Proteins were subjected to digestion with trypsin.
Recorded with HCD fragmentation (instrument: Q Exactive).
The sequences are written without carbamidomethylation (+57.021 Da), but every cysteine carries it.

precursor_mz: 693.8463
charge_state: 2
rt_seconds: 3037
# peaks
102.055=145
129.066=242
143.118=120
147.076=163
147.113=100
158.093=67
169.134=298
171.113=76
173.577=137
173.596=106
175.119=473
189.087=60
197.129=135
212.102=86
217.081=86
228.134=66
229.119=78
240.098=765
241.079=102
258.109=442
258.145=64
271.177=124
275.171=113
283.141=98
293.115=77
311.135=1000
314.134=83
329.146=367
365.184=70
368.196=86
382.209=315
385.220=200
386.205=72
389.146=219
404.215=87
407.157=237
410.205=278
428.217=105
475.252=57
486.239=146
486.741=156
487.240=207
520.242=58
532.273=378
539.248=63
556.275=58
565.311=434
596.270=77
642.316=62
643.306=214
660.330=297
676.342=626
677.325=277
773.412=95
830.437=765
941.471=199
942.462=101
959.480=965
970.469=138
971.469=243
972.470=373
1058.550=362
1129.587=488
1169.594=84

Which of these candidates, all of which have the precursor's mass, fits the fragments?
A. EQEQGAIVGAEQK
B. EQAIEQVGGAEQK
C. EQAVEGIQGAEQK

EQAVEGIQGAEQK, listed as C. Ion types: b and y; matched: 7 for A, 9 for B and 14 for C.

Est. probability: 0.99
Interpreted peaks: 102.055 a1, 129.066 int(GA), 143.118 int(AV-CO), 147.113 y1, 171.113 int(AV), 229.119 int(VE), 240.098 b2-H2O, 258.109 b2, 258.145 y2-NH3, 275.171 y2, 311.135 b3-H2O, 329.146 b3, 386.205 y3-H2O, 404.215 y3, 410.205 b4-H2O, 428.217 b4, 475.252 y4, 532.273 y5, 539.248 b5-H2O, 596.270 b6-H2O, 642.316 y6-H2O, 643.306 y6-NH3, 660.330 y6, 773.412 y7, 830.437 y8, 941.471 y9-H2O, 942.462 y9-NH3, 959.480 y9, 1058.550 y10, 1129.587 y11